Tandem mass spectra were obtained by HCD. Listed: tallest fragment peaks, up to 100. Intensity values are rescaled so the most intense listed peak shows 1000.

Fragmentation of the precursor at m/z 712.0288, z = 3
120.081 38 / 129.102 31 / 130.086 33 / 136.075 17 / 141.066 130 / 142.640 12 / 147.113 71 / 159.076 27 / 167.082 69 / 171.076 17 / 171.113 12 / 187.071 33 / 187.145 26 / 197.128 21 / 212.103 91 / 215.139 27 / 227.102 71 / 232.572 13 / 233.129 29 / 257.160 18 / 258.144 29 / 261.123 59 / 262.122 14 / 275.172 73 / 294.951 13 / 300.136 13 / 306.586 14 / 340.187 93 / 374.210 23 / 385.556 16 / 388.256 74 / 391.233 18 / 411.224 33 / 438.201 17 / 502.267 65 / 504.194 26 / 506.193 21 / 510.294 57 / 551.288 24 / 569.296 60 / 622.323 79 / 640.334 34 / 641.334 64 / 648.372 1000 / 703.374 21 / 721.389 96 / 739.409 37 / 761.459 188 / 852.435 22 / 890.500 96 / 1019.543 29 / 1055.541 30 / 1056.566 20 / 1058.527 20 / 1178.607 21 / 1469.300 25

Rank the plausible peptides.
GTAPEIAVMSTGEEIPYLQK - 0.99

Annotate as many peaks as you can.
147.113	y1
275.172	y2
388.256	y3
648.372	y5
761.459	y6
890.500	y7
1019.543	y8
159.076	b2
569.296	b6
640.334	b7
739.409	b8
1058.527	b11
129.102	y1-H2O
130.086	y1-NH3
257.160	y2-H2O
258.144	y2-NH3
141.066	b2-H2O
212.103	b3-H2O
438.201	b5-H2O
551.288	b6-H2O
622.323	b7-H2O
721.389	b8-H2O
852.435	b9-H2O
171.113	internal AV
187.071	internal GE
227.102	internal PE
233.129	internal PY-CO
261.123	internal PY
340.187	internal PEI
374.210	internal IPY
411.224	internal APEI
502.267	internal PYLQ
510.294	internal PEIAV
641.334	internal PEIAVM
136.075	imm Y

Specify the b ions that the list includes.
b2, b6, b7, b8 and b11.

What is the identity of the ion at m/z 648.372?
The ion at m/z 648.372 is y5, corresponding to the last 5 residues (PYLQK), charge 1+.

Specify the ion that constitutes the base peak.
The identity of the m/z 648.372 peak is y5: the last 5 residues (PYLQK), charge 1+.